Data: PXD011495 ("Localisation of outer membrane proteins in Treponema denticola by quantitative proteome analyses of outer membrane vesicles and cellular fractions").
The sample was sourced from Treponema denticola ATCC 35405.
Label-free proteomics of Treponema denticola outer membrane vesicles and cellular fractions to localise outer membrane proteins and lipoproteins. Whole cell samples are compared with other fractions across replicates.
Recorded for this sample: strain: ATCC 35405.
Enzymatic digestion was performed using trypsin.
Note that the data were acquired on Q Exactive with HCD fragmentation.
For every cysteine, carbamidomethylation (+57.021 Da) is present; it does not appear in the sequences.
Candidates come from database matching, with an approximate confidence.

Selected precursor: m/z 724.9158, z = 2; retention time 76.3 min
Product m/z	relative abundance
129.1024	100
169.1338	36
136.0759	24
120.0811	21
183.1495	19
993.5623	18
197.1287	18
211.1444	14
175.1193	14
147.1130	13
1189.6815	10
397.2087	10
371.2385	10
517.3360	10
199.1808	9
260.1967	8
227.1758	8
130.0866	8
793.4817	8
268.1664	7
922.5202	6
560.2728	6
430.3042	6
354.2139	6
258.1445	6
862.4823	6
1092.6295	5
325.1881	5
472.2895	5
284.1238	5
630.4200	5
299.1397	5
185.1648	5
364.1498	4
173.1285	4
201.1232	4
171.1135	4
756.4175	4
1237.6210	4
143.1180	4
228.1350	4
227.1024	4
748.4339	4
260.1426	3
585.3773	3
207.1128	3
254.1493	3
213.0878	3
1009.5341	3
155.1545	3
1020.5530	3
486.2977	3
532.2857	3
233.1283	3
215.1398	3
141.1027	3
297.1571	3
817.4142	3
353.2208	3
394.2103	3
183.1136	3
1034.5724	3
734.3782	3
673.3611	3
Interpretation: MKPVAEYLSGLLK
ID confidence: 0.99
Formula: C67H113N15O18S | Bond coverage: 10 of 12 | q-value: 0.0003 | Taxon: Treponema denticola | Residues the ladder does not order: M1-K2, G10-L11
Labelled peaks: 129.10 y1-H2O, 130.09 y1-NH3, 136.08 imm Y, 147.11 y1, 258.14 internal-LSG, 260.14 b2, 260.20 y2, 268.17 internal-PVA, 364.15 internal-AEY, 397.21 internal-PVAE, 430.30 y4, 517.34 y5, 560.27 internal-PVAEY, 630.42 y6, 793.48 y7, 922.52 y8, 993.56 y9, 1092.63 y10, 1189.68 y11